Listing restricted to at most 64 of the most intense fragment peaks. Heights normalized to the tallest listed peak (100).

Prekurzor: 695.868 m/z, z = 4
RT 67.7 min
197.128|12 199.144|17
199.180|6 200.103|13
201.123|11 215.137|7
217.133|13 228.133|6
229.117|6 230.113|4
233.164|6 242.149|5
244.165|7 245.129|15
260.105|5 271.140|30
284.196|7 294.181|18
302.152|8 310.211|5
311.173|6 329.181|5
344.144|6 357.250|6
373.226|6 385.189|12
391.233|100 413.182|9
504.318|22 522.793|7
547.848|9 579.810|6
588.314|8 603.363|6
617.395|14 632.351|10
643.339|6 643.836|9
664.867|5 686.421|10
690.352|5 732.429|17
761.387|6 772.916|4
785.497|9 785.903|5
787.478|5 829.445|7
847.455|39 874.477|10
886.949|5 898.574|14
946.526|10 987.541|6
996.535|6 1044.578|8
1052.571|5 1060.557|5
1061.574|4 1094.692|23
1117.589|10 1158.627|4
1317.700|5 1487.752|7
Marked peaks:
m/z 294.181: y2
m/z 391.233: y3
m/z 504.318: y4
m/z 617.395: y5
m/z 732.429: y6
m/z 847.455: y7
m/z 946.526: y8
m/z 1060.557: y9
m/z 1117.589: y10
m/z 271.140: b3
m/z 373.226: y3-H2O
m/z 829.445: y7-H2O
m/z 200.103: int(AQ)
m/z 201.123: int(DI-CO)
m/z 217.133: int(PF-CO)
m/z 229.117: int(DI)
m/z 242.149: int(QL)
m/z 245.129: int(PF)
m/z 260.105: int(QM)
m/z 284.196: int(GIL)
m/z 302.152: int(MGI)
m/z 344.144: int(DDI)
Suggested sequence: AAQMGILALMVH[+57.0215]EQLGNVDDILPFK 0.25; else [+57.0215]-AAQMGILALMVHEQLGNVDDILPFK 0.20; else AAQMGILALMVHE[+57.0215]QLGNVDDILPFK 0.10; else AAQMGILALM[+57.0215]VHEQLGNVDDILPFK 0.05; else none of these 0.40
Neutral mass: 2779.443 Da

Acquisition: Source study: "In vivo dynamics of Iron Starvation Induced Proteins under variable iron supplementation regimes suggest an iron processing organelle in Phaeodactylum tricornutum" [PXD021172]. Species: Phaeodactylum tricornutum. Recorded for this sample: material: cells. The protein sample was treated with trypsin for digestion. Spectrometer: Q Exactive Plus.